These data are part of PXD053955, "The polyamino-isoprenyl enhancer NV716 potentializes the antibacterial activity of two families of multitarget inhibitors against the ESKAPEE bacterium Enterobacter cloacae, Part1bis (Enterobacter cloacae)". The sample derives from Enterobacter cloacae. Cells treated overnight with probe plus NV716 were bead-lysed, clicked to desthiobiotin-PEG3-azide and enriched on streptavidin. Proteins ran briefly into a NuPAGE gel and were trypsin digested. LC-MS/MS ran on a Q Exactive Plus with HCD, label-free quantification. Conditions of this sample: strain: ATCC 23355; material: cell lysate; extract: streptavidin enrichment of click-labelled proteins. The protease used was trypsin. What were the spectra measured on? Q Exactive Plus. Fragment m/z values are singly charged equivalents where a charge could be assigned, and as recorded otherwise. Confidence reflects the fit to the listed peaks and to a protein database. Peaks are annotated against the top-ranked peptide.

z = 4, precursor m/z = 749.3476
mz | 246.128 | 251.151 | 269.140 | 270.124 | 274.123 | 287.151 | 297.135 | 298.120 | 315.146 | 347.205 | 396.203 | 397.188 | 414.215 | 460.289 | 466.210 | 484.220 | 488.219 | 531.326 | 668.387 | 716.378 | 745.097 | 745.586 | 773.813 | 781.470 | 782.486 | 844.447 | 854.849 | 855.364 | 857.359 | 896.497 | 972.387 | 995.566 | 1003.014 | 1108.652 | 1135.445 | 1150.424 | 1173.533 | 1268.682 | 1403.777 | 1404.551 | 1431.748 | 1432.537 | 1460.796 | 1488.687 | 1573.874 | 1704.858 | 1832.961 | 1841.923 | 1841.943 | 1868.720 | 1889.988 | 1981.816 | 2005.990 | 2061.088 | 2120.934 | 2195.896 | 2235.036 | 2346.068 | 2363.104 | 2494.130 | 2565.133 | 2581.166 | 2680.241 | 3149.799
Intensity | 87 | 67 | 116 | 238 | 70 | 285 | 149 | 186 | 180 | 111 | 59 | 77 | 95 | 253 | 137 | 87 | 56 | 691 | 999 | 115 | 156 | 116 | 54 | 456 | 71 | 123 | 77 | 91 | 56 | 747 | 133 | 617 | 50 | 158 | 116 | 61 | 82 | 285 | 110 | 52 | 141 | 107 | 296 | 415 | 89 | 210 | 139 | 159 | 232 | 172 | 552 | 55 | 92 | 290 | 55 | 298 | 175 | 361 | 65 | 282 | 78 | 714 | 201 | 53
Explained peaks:
ion	m/z
y3 +TAR	347.205
y4 +I	460.289
y5 +A	531.326
y6 +H	668.387
y7 +L	781.470
y8 +D	896.497
y9 +V	995.566
y10 +I	1108.652
y11 +C(+57.02)	1268.682
y12 +Y	1431.748
y12^2	716.378
y14 +C(+57.02)I	1704.858
y15 +H	1841.923
y18 +DDY	2235.036
y19 +Q	2363.104
y20 +M	2494.130
y21 +S	2581.166
y22 +V	2680.241
b2 +QW	315.146
b3 +V	414.215
y19-NH3	2346.068
y19-NH3^2	1173.533
b2-H2O	297.135
b2-NH3	298.120
b3-H2O	396.203
b3-NH3	397.188
b4-NH3	484.220
b7-H2O	857.359
b8-H2O	972.387
b9-H2O	1135.445
b11-H2O	1432.537
b12-NH3^2	773.813
b13-H2O^2	854.849
b14-H2O	1868.720
b15-H2O	1981.816
b17-H2O	2195.896
a2	287.151
p-NH3^4	745.097
internal-C(+57.02)I-CO	246.128
internal-LH	251.151
internal-C(+57.02)I	274.123
internal-C(+57.02)IVD	488.219
Best hit: QWVSMQDDYHC(+57.02)IYC(+57.02)IVDLHAITAR [0.99]
Formula: C131H196N36O39S3
Calculated monoisotopic mass: 2993.3623 Da
Precursor error: -0.3 ppm
Share of listed intensity explained: 73%
Cleavages seen: 17 of 23
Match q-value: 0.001
Neutral mass: 2993.361 Da
Order not fixed by the main ion series: Q1-W2, D7-Y9, C11-I12, T22-R24